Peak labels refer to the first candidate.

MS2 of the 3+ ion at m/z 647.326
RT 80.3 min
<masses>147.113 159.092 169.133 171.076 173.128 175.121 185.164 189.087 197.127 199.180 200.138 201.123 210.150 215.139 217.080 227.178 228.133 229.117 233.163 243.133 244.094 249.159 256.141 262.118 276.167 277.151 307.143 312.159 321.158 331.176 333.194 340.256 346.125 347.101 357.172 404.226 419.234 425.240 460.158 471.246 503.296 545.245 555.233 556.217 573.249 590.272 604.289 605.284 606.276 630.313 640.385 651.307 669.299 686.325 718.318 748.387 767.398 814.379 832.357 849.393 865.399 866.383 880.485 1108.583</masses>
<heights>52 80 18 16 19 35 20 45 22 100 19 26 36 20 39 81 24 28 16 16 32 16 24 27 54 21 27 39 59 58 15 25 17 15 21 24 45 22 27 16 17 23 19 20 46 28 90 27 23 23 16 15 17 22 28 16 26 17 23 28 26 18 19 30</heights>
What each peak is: 147.113 -> y1 +K, 321.158 -> y2 +C(+71.04), 604.289 -> y4 +PW, 865.399 -> y6 +FN, 217.080 -> b2 +SE, 346.125 -> b3 +E, 573.249 -> b5 +NI, 686.325 -> b6 +L, 849.393 -> b7 +Y, 555.233 -> b5-H2O, 556.217 -> b5-NH3, 669.299 -> b6-NH3, 832.357 -> b7-NH3, 189.087 -> a2, 545.245 -> int. FNPW, 159.092 -> imm. W
Possible identities: {"SEENILYLLFNPWC(+71.04)K": 0.80}
Neutral mass: 1938.956 Da

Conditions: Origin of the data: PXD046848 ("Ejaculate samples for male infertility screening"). Organism: Homo sapiens. The study compares the proteome of whole ejaculate with the proteomes of seminal plasma and spermatozoa separated from the same ejaculate. The aim is to judge whether ejaculate can serve as a simple specimen for protein markers of male fertility. Semen came from three healthy normozoospermic fertile donors; each fraction was measured by label-free shotgun proteomics with technical replicate injections. Experimental condition: material: spermatozoa; clinical group: healthy normozoospermic fertile. Enzyme used for proteolysis: trypsin. The instrument in this experiment was Q Exactive HF.